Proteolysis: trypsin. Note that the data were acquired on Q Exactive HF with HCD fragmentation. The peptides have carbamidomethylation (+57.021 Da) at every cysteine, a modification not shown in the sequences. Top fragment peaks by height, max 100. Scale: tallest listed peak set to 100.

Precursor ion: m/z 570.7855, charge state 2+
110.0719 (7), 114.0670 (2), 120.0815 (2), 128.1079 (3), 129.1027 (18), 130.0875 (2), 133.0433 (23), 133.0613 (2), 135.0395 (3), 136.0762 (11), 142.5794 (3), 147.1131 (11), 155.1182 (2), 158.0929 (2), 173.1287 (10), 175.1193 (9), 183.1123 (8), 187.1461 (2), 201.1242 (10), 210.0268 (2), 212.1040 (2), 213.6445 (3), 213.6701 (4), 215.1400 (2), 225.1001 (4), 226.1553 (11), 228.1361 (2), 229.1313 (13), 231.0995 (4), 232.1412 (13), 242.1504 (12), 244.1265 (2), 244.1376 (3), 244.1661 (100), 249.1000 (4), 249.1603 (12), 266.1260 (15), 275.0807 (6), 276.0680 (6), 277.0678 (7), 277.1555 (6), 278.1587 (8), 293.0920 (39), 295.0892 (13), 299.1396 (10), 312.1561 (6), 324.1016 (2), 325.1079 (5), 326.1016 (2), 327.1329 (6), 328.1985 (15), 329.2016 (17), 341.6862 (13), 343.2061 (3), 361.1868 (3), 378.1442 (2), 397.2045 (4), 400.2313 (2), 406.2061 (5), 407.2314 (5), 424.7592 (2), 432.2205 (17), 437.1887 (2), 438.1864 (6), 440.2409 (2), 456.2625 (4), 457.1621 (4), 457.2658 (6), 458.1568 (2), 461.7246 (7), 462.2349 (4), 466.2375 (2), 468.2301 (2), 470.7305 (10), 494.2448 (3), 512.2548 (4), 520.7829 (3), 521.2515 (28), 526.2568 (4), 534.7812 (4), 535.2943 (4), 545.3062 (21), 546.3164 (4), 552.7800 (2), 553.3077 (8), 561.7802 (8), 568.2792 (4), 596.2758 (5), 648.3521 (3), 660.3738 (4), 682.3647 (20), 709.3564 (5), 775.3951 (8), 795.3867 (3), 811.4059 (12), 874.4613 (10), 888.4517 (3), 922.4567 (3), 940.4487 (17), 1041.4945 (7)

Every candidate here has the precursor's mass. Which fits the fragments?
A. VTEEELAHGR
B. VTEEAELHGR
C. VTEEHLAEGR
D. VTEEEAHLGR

Answer: C

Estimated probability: 99%
Marked peaks:
H immonium: 110.0719
y1-NH3+: 158.0929
a2+: 173.1287
y1+: 175.1193
b2-H2O+: 183.1123
b2+: 201.1242
y2+: 232.1412
b3-H2O+: 312.1561
y6++: 341.6862
y3+: 361.1868
y7-H2O++: 397.2045
y7++: 406.2061
y4+: 432.2205
y8-H2O++: 461.7246
y8++: 470.7305
y9-H2O++: 512.2548
y9++: 521.2515
y5+: 545.3062
parent-H2O++: 561.7802
b5+: 596.2758
y6+: 682.3647
b6+: 709.3564
y7+: 811.4059
y8+: 940.4487
y9+: 1041.4945